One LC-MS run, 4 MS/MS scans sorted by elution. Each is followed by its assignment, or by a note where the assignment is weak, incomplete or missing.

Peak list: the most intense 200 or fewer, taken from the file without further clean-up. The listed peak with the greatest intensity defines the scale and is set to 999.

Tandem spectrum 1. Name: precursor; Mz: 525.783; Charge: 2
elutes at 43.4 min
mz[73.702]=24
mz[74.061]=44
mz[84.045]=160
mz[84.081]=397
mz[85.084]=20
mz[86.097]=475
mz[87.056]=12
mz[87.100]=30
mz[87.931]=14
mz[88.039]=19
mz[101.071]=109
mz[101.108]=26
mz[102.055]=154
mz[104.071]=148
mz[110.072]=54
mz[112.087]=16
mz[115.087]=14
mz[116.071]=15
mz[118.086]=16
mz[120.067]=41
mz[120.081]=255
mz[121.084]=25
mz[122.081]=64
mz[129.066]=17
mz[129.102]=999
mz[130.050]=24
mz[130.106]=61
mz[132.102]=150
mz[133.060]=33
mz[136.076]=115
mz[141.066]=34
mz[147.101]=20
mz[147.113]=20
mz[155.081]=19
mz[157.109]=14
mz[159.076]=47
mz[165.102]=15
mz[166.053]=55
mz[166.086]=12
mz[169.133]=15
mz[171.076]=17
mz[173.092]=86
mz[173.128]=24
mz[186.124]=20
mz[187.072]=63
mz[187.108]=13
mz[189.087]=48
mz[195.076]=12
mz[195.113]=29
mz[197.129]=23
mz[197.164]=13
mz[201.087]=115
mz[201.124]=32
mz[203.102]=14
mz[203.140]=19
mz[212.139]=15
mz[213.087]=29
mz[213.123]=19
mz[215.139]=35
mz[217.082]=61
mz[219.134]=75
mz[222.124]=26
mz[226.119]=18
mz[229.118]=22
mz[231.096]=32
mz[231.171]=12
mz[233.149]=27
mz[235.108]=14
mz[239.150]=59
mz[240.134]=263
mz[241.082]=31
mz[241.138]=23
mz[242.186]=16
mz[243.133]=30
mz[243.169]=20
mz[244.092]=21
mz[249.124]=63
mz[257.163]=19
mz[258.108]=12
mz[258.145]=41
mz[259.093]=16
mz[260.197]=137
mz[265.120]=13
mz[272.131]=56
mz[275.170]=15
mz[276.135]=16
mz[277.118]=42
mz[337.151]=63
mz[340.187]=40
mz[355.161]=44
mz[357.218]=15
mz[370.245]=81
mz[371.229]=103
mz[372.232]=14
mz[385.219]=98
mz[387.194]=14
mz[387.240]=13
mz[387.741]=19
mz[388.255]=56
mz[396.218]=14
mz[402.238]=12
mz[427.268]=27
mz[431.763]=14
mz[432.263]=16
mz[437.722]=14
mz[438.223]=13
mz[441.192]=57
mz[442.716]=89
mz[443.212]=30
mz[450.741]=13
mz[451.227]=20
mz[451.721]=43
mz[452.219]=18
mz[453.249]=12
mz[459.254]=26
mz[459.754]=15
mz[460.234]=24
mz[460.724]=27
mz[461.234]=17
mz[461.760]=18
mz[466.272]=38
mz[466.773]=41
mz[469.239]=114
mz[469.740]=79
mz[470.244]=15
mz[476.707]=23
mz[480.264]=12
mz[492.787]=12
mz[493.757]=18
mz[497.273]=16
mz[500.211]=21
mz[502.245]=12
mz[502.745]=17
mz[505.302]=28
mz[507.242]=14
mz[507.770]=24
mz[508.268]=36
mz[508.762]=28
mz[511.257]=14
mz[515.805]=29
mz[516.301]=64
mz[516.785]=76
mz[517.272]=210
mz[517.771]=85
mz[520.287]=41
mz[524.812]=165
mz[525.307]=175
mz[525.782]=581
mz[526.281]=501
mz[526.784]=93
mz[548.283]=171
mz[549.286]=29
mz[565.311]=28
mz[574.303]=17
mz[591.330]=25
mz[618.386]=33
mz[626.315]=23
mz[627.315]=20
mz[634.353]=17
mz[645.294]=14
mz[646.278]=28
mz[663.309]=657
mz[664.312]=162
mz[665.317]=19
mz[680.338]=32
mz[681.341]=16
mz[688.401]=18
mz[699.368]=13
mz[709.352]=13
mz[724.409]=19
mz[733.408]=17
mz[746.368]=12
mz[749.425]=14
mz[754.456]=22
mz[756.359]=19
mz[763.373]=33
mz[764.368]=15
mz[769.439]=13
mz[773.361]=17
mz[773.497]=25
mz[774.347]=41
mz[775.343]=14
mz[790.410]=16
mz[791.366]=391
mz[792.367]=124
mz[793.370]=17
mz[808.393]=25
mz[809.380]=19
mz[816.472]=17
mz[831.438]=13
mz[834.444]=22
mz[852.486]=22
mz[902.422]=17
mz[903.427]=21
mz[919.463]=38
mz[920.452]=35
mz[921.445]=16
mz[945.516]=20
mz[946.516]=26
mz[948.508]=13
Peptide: RDIYDQKL (prob. 0.90)
Interpreted peaks: imm. Q-NH3 at 84.045, imm. K-NH3 at 84.081, imm. K-NH3 13C at 85.084, imm. L/I at 86.097, imm. L/I 13C at 87.100, imm. D at 88.039, imm. Q at 101.071, imm. K at 101.108, imm. R-NH3 at 112.087, y1 at 132.102, imm. Y at 136.076, y2-H2O at 242.186, y2-NH3 at 243.169, y2 at 260.197, y3-H2O at 370.245, y3-NH3 at 371.229, y3-NH3 13C at 372.232, b3 at 385.219, y3 at 388.255, b7-H2O 2+ at 451.227, b7-NH3 2+ at 451.721, b7-NH3 2+ 13C at 452.219, b7 2+ at 460.234, precursor-NH3 2+ at 517.272, precursor-NH3 2+ 13C at 517.771, a4 at 520.287, precursor 2+ at 525.782, precursor 2+ 13C at 526.281, precursor 2+ 13C2 at 526.784, b4 at 548.283, b4 13C at 549.286, b5-H2O at 645.294, b5-NH3 at 646.278, b5 at 663.309, b5 13C at 664.312, b5 13C2 at 665.317, a6 at 763.373, b6-H2O at 773.361, b6-NH3 at 774.347, b6 at 791.366, b6 13C at 792.367, b6 13C2 at 793.370, b7 at 919.463

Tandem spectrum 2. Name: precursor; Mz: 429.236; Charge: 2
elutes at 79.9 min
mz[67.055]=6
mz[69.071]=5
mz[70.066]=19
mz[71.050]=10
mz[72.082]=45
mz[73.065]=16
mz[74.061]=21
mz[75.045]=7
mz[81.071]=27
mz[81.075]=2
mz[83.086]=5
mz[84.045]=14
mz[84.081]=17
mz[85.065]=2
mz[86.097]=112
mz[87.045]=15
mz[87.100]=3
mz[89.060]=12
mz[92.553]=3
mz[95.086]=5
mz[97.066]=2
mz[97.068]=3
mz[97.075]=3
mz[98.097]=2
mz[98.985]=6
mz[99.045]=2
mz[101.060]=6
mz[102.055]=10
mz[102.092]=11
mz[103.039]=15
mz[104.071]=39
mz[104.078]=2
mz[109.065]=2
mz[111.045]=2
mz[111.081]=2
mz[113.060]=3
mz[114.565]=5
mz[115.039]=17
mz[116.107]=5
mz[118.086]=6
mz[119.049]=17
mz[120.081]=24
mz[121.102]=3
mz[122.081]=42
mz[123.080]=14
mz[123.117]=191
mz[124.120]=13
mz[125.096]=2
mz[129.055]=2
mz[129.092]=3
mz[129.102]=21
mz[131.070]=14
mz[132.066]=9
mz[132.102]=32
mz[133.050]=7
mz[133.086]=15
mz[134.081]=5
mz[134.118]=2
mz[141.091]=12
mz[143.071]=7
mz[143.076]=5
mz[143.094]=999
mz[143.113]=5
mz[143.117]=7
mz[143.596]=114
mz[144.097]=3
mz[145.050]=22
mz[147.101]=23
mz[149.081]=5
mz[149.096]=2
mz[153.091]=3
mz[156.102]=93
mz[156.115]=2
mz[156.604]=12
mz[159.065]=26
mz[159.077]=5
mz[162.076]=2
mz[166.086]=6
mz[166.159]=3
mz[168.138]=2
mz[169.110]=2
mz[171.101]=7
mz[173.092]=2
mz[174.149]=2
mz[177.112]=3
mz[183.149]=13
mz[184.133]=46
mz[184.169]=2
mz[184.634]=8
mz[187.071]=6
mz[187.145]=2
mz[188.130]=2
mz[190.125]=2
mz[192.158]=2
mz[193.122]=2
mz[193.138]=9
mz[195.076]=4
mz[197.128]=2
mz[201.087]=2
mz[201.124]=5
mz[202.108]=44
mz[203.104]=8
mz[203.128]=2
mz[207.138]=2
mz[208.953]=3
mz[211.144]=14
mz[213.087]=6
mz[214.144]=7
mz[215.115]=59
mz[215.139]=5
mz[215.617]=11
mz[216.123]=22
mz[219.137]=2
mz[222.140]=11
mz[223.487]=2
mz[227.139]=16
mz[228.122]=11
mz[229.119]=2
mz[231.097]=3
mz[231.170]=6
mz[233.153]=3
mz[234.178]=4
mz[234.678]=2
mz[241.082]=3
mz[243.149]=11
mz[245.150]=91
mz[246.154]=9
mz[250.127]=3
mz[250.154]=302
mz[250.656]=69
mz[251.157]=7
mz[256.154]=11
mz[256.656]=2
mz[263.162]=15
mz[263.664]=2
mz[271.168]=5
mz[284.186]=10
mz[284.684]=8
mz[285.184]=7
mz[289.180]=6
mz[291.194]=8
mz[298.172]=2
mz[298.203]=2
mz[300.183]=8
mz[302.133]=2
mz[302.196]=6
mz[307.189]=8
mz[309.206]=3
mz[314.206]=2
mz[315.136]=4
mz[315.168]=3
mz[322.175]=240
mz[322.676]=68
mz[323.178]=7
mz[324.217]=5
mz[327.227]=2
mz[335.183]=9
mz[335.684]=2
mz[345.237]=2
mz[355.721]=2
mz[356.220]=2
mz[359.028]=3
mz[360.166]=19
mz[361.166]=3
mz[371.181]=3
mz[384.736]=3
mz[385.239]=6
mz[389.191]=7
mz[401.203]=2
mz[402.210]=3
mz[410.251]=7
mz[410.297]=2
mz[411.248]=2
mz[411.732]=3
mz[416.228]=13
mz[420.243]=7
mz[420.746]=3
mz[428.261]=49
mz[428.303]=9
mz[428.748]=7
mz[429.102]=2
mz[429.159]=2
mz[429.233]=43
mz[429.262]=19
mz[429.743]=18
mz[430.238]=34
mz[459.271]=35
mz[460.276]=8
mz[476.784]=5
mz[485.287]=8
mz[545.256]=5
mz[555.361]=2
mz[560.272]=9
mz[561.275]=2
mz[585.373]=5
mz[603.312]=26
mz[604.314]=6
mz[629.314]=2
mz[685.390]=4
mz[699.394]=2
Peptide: unassigned

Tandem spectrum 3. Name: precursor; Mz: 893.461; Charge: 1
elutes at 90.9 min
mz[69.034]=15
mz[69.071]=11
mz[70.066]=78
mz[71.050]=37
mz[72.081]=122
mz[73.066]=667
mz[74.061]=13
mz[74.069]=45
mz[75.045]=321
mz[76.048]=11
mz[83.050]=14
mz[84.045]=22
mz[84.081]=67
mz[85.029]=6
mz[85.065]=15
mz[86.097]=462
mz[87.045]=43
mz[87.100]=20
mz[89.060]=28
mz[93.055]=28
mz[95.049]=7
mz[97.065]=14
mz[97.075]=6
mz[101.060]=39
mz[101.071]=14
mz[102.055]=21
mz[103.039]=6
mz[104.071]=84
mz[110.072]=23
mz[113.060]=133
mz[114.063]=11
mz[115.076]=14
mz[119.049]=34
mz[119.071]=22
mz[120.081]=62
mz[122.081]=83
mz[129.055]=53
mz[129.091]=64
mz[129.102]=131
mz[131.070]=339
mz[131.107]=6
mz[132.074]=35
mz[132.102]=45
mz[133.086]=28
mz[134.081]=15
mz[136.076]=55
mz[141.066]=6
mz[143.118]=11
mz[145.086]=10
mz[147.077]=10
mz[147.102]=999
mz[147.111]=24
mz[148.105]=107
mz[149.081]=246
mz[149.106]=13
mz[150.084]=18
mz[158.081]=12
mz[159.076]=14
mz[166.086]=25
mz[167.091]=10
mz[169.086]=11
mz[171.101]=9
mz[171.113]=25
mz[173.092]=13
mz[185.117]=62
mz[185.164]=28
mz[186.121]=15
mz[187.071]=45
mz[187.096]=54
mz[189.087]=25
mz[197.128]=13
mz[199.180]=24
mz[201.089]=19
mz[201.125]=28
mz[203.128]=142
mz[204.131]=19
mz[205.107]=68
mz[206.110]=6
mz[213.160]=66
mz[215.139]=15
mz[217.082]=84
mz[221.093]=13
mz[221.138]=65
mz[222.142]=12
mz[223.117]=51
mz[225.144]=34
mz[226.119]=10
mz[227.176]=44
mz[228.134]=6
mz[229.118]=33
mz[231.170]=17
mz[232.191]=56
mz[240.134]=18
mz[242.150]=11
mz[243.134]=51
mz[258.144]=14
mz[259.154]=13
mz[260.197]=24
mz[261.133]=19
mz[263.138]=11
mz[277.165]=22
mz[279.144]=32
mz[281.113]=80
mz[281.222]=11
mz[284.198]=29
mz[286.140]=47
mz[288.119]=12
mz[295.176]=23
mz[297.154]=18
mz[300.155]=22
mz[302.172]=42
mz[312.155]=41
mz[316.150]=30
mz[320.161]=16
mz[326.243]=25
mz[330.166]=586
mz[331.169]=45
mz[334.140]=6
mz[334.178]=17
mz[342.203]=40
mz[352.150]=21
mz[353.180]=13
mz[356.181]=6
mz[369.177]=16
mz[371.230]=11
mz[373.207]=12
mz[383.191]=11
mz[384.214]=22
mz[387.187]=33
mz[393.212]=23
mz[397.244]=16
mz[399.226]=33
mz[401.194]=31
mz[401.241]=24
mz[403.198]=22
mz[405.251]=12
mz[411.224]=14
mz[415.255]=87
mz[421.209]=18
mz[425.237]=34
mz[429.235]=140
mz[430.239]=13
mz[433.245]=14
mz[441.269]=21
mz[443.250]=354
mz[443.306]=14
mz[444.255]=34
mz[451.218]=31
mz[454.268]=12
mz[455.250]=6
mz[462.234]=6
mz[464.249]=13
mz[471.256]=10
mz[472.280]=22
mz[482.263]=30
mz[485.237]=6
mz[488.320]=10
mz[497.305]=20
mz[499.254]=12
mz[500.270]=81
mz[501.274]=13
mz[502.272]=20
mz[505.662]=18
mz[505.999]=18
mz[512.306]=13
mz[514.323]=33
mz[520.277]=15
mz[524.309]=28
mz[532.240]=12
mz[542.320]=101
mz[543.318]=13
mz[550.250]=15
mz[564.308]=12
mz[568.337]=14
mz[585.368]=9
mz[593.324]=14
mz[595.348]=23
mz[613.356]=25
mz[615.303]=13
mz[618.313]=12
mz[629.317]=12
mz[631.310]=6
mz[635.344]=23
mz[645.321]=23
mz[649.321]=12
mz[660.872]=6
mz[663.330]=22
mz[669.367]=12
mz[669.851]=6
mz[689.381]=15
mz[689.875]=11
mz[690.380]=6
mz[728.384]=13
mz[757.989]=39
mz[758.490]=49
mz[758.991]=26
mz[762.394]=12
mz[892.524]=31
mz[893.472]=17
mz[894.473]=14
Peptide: TDIIVADF (prob. 0.90)
Interpreted peaks: imm. V at 72.081, a1 at 74.061, imm. L/I at 86.097, imm. L/I 13C at 87.100, imm. F at 120.081, y1 at 166.086, a2 at 189.087, b2 at 217.082, y2 at 281.113, int IVA at 284.198, int VAD at 286.140, a3 at 302.172, int IIV at 326.243, b3 at 330.166, b3 13C at 331.169, y3-H2O at 334.140, int DII at 342.203, y3 at 352.150, int IVAD at 399.226, a4 at 415.255, b4-H2O at 425.237, int DIIV at 441.269, b4 at 443.250, b4 13C at 444.255, y4 at 451.218, a5 at 514.323, b5-H2O at 524.309, b5 at 542.320, b5 13C at 543.318, y5 at 564.308, b6-H2O at 595.348, b6 at 613.356, b7 at 728.384

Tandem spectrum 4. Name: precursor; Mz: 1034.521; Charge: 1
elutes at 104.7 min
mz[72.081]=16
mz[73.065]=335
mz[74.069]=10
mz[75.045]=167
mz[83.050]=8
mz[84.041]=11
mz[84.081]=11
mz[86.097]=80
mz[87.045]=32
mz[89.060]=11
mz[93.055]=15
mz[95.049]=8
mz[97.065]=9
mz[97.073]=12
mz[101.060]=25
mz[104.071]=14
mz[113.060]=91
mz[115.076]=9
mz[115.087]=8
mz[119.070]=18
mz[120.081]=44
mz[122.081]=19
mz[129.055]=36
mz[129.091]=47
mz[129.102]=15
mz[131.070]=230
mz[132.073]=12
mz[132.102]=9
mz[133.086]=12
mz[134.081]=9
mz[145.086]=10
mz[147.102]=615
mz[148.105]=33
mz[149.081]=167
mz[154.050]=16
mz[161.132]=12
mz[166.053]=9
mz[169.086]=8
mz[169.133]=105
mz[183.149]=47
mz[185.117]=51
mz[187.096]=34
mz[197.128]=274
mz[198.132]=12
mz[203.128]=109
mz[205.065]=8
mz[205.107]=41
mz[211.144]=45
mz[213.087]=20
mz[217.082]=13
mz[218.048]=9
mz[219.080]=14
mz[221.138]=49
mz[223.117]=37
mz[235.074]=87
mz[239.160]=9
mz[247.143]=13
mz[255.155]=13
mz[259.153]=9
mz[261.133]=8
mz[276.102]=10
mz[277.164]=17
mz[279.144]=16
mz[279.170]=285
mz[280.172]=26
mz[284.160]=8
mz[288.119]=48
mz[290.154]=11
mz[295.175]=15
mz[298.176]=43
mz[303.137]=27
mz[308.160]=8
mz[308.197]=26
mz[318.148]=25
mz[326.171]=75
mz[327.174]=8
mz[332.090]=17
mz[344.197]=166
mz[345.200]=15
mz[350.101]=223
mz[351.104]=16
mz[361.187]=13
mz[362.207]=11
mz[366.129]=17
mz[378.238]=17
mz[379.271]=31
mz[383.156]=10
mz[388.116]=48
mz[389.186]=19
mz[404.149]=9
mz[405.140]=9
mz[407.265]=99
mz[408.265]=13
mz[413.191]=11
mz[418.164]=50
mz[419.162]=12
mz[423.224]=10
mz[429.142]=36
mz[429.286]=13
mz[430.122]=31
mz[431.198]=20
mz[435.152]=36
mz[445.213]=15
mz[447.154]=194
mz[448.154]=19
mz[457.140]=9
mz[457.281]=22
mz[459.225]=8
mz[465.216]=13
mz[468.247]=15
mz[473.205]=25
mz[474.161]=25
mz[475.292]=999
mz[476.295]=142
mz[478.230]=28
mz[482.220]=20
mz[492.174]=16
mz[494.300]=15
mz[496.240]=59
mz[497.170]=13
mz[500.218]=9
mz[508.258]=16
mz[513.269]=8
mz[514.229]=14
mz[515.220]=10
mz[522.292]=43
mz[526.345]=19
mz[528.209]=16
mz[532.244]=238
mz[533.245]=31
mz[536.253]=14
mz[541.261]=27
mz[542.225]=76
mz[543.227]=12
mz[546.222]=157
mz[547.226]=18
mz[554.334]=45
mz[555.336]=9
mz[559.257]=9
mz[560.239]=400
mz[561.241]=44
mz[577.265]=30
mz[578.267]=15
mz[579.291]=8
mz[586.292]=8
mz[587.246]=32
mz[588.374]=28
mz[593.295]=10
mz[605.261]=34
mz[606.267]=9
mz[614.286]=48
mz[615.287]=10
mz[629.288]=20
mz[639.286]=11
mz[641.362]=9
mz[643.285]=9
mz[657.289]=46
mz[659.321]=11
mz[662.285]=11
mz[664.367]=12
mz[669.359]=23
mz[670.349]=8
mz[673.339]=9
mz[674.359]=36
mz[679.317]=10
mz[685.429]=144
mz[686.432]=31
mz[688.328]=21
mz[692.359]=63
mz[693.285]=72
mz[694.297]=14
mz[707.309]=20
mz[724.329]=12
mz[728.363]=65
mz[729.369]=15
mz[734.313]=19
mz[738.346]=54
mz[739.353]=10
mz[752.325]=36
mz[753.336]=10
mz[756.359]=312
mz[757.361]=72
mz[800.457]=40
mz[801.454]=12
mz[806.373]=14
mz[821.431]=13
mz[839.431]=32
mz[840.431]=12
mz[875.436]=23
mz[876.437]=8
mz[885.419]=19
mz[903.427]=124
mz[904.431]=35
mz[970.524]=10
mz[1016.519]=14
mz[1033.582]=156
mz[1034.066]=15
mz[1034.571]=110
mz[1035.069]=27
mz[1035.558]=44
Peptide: SM(ox)DPLPVFL (prob. 0.98)
Interpreted peaks: imm. V at 72.081, imm. L/I at 86.097, imm. F at 120.081, y1 at 132.102, b2 at 235.074, y2 at 279.170, y2 13C at 280.172, int PLP at 308.197, int DPL at 326.171, int DPL 13C at 327.174, int PVF at 344.197, int PVF 13C at 345.200, b3 at 350.101, b3 13C at 351.104, y3 at 378.238, b4-CH4SO at 383.156, int PLPV at 407.265, int PLPV 13C at 408.265, a4 at 419.162, int DPLP at 423.224, b4-H2O at 429.142, b4 at 447.154, b4 13C at 448.154, y4-H2O at 457.281, int M(ox)DPL at 473.205, y4 at 475.292, y4 13C at 476.295, b5-CH4SO at 496.240, a5 at 532.244, a5 13C at 533.245, b5-H2O at 542.225, b5-H2O 13C at 543.227, int PLPVF at 554.334, int PLPVF 13C at 555.336, b5 at 560.239, b5 13C at 561.241, y5 at 588.374, b6-CH4SO at 593.295, b6-H2O at 639.286, b6 at 657.289, y6 at 685.429, y6 13C at 686.432, b7-CH4SO at 692.359, a7 at 728.363, a7 13C at 729.369, b7-H2O at 738.346, b7-H2O 13C at 739.353, b7 at 756.359, b7 13C at 757.361, y7 at 800.457, y7 13C at 801.454, b8-CH4SO at 839.431, b8-CH4SO 13C at 840.431, a8 at 875.436, a8 13C at 876.437, b8-H2O at 885.419, b8 at 903.427, b8 13C at 904.431, precursor-CH4SO at 970.524, precursor-H2O at 1016.519

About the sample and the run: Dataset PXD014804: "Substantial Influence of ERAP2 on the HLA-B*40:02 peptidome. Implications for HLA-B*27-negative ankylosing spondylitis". Sample species: Homo sapiens. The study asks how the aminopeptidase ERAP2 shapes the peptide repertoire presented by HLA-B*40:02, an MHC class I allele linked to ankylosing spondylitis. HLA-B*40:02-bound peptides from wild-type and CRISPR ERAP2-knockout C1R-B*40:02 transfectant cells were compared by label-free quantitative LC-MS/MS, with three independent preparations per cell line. HLA class I peptides immunopurified from 1x10^9 cells with W6/32 antibody, eluted with 1% TFA, 5 kDa filtered; Reprosil C18-Aqua capillary column, 180 min 7-40% acetonitrile gradient, Q Exactive Plus data-dependent MS/MS. Experimental condition: strain: HMy2.C1R transfected with HLA-B*40:02; material: B lymphoblastoid cells; extract: HLA class I-bound peptides (W6/32 immunoaffinity, acid elution). The peptides were not produced by a protease digestion step. Frag. method: HCD.